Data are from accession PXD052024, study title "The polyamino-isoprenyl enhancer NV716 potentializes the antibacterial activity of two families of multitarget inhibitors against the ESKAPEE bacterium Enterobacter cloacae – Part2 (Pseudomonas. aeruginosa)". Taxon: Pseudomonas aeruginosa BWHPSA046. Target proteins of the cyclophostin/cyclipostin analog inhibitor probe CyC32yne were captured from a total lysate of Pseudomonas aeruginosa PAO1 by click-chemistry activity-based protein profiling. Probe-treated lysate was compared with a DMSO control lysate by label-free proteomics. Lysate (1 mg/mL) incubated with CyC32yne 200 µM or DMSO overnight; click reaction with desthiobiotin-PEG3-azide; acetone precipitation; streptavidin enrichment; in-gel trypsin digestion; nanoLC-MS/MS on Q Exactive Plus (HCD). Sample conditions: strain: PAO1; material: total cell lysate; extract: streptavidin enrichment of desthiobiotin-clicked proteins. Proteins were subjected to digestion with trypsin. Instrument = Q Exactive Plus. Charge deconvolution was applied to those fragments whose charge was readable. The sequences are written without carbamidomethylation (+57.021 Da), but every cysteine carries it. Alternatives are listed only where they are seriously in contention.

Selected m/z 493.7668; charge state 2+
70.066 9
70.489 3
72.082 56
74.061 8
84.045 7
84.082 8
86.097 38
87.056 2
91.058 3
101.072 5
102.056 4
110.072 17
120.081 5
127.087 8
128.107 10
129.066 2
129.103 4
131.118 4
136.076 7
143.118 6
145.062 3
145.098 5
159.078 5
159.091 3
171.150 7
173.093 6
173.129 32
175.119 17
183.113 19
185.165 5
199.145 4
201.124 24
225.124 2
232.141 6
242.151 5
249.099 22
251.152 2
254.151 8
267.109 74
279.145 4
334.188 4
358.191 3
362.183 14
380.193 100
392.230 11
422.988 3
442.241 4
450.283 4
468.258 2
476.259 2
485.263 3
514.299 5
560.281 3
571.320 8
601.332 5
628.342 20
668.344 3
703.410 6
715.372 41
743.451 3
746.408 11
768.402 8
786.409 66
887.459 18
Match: VTASGGPLER
ID confidence: 99%
Modified residues: none | Theoretical neutral mass: 985.5193 Da | Precursor error: -0.2 ppm | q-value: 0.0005 | Measured neutral mass: 985.519 Da | Stretches of unproven order: P7-E9
Ions assigned: 70.066 (immonium P), 72.082 (immonium V), 74.061 (immonium T), 84.045 (immonium E-H2O), 86.097 (immonium L/I), 102.056 (immonium E), 145.062 (int(SG)), 145.098 (int(TA-CO)), 159.078 (int(AS)), 173.093 (int(TA)), 173.129 (a2), 175.119 (y1), 183.113 (b2-H2O), 201.124 (b2), 254.151 (b3-H2O), 358.191 (y7 2+), 514.299 (y4), 571.320 (y5), 628.342 (y6), 715.372 (y7), 768.402 (y8-H2O), 786.409 (y8), 887.459 (y9)